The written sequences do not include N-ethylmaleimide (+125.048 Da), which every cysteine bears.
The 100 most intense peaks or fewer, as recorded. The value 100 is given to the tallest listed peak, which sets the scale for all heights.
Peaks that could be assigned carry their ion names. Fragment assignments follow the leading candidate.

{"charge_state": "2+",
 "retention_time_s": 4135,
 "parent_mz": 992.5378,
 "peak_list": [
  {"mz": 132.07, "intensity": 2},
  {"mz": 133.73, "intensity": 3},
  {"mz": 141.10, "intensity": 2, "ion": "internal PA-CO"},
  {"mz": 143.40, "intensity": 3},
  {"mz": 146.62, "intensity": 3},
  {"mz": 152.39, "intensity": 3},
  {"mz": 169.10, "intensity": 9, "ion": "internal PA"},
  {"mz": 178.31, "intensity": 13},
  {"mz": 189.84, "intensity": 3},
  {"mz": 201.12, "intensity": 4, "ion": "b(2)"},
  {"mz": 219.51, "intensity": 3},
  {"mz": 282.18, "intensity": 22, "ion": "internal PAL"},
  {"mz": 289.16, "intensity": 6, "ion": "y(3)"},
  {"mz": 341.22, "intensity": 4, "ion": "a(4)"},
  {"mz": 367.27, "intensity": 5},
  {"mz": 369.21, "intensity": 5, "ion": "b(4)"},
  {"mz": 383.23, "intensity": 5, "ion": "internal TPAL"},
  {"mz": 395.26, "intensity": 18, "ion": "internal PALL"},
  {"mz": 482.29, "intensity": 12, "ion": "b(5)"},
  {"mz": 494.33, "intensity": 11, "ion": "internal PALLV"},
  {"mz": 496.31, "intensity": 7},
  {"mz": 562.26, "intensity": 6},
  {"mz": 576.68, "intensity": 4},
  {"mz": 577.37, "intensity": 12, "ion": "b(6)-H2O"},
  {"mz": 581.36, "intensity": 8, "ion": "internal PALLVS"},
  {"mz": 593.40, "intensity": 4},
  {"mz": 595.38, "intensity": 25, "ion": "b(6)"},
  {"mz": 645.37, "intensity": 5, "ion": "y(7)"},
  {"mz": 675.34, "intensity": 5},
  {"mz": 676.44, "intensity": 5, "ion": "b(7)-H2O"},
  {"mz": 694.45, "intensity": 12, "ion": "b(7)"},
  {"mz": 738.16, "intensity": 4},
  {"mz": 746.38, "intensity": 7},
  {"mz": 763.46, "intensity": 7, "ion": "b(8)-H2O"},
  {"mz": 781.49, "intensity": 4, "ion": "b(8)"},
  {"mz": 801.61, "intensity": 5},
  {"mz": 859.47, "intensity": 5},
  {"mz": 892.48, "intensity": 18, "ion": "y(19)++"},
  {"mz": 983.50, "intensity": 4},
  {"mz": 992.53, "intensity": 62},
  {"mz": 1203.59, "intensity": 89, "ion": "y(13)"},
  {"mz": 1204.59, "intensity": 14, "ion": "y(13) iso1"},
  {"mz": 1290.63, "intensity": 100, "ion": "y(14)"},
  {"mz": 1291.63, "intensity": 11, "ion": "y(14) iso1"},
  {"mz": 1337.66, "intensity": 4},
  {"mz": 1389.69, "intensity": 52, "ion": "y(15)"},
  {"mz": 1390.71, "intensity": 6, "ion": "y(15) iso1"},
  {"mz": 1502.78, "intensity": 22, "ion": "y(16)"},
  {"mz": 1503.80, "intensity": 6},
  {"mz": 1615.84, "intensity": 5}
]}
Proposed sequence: VTPALLVSPSSASETAALGGR (90%)
Precursor error: -1.3 ppm | Matched intensity: 75% | Cleavages seen: 8 of 20 | Stretches of unproven order: V1-T2, P3-A4, P9-E14, T15-L18, G19-R21

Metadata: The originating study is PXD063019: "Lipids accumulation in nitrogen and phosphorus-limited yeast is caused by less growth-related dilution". Organisms in this study: Yarrowia lipolytica and Rhodotorula toruloides. Recorded for this sample: strain: IFO0880; material: cells; method: label-free data-dependent acquisition, Orbitrap Fusion Lumos. Proteins were subjected to digestion with trypsin. Fragmentation mode: HCD.